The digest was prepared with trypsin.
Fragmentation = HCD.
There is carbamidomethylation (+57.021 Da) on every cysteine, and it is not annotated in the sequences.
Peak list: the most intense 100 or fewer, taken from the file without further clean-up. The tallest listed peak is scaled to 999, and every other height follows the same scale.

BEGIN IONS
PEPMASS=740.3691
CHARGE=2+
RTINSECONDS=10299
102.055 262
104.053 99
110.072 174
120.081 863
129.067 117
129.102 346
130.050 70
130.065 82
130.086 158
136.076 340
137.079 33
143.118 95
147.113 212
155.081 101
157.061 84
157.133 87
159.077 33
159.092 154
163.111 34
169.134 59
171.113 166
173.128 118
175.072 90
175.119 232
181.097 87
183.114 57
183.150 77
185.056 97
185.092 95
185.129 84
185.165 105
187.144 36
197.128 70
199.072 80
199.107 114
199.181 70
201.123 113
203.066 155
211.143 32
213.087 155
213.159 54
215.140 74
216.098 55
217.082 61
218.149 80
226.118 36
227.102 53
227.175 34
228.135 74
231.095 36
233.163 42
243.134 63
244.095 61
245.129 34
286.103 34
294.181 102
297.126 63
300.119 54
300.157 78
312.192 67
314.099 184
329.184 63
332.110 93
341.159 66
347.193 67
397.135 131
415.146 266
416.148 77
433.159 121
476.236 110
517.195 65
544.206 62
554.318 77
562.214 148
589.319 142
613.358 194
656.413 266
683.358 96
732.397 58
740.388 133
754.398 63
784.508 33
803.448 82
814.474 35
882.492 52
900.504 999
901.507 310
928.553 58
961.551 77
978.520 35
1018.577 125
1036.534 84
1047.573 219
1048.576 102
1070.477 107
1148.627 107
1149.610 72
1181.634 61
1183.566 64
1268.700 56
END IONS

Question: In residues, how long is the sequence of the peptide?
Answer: It has 13 residues.

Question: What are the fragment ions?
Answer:
y1	147.11
y2	218.15
y3	347.19
y4	476.24
y5	589.32
y7	803.45
y8	900.50
y9	1047.57
y10	1148.63
b2	203.07
b3	332.11
b4	433.16
y1-18	129.10
y1-17	130.09
y2-17	201.12
y3-18	329.18
y8-18	882.49
b2-18	185.06
b3-18	314.10
b4-18	415.15
b5-18	562.21
a2	175.07
internal PTI-18	294.18
internal PTI	312.19
internal PTILE	554.32
internal PTILEE	683.36
imm. E	102.06
imm. F	120.08
b4-18 M+1	416.15
y8 M+1	901.51
y9 M+1	1048.58

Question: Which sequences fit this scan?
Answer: N(+0.98)SETFPTILEEAK (firm)